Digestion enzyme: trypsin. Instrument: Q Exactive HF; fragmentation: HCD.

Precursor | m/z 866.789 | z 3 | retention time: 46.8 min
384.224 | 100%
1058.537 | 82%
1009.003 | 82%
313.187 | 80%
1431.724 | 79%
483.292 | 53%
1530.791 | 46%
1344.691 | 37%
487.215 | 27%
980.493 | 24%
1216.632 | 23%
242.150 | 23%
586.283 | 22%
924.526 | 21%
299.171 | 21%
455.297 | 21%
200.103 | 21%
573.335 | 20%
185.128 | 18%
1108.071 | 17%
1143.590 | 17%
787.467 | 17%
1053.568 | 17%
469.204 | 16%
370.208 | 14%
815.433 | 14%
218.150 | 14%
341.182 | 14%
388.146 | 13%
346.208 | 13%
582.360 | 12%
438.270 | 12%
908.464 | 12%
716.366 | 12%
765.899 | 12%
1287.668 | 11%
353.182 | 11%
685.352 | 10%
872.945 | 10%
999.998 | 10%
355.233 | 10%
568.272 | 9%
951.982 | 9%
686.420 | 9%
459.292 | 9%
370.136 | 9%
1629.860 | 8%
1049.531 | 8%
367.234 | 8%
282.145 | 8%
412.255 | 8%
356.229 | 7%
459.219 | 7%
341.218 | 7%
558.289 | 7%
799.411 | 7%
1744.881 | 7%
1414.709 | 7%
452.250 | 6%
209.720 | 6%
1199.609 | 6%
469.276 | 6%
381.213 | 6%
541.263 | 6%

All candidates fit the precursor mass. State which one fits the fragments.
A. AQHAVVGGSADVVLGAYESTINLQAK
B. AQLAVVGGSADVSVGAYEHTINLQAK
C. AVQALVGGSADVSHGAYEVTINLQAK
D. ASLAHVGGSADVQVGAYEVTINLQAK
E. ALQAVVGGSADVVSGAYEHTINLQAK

Select E (ALQAVVGGSADVVSGAYEHTINLQAK).

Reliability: 0.99
Fragment matches: y2 = 218.15, y3 = 346.21, y4 = 459.29, y5 = 573.34, y6 = 686.42, y7 = 787.47, y8 = 924.53, y9 = 1053.57, y10 = 1216.63, y11 = 1287.67, y12 = 1344.69, y13 = 1431.72, y13^2 = 716.37, y14 = 1530.79, y14^2 = 765.90, y15 = 1629.86, y15^2 = 815.43, y16 = 1744.88, y16^2 = 872.95, y17^2 = 908.46, y18^2 = 951.98, y19^2 = 980.49, y20^2 = 1009.00, y21^2 = 1058.54, y22^2 = 1108.07, y23^2 = 1143.59, b2 = 185.13, b3 = 313.19, b4 = 384.22, b5 = 483.29, b6 = 582.36, y10-NH3 = 1199.61, y20-H2O^2 = 1000.00, y21-H2O^2 = 1049.53, a4 = 356.23, a5 = 455.30, int. QA = 200.10, int. LQ = 242.15, int. QAV = 299.17, int. INL = 341.22, int. LQAV = 412.26, int. INLQ = 469.28